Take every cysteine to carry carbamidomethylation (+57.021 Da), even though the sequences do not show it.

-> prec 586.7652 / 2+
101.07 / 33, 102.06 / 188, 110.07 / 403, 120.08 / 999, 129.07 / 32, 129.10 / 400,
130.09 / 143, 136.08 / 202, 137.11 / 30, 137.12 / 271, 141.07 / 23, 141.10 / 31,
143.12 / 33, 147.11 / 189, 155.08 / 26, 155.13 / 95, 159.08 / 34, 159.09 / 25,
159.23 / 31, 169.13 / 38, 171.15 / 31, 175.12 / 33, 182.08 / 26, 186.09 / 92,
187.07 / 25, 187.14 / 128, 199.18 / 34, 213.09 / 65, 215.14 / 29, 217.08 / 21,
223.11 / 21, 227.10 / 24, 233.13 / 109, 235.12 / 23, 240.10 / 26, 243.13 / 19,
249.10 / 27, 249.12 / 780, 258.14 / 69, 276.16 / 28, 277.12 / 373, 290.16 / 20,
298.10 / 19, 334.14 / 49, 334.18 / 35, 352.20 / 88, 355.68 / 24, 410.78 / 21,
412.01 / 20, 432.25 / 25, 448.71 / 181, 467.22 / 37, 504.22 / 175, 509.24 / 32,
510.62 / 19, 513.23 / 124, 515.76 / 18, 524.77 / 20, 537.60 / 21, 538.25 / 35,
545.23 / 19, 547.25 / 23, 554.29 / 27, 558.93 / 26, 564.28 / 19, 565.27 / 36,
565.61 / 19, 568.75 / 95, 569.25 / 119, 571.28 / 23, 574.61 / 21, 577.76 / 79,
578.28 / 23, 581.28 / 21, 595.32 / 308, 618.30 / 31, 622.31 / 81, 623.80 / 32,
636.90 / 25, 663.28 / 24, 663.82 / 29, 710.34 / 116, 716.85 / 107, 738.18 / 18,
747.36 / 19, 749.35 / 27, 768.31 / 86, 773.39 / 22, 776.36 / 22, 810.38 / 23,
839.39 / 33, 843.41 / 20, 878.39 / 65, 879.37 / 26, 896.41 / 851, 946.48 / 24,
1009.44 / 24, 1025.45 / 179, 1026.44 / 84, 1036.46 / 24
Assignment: FEGEDYREK
Confidence: secure
Alternatives: none found
PTMs: none
Elemental formula: C51H73N13O19
Calculated monoisotopic mass: 1171.5146 Da
Bonds covered: 8 of 8
Order taken from the database: none
Identified fragments: 102.06 imm. E | 120.08 imm. F | 129.10 y1-H2O | 130.09 y1-NH3 | 136.08 imm. Y | 147.11 y1 | 159.08 int(EG-CO) | 187.07 int(EG) | 249.12 a2 | 258.14 y2-H2O | 276.16 y2 | 277.12 b2 | 334.14 b3 | 355.68 y5++ | 432.25 y3 | 448.71 y7++ | 504.22 y8-H2O++ | 513.23 y8++ | 577.76 precursor-H2O++ | 595.32 y4 | 710.34 y5 | 839.39 y6 | 878.39 y7-H2O | 879.37 b7-H2O | 896.41 y7 | 1025.45 y8

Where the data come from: Material from Homo sapiens was analysed. Fragmentation mode: HCD.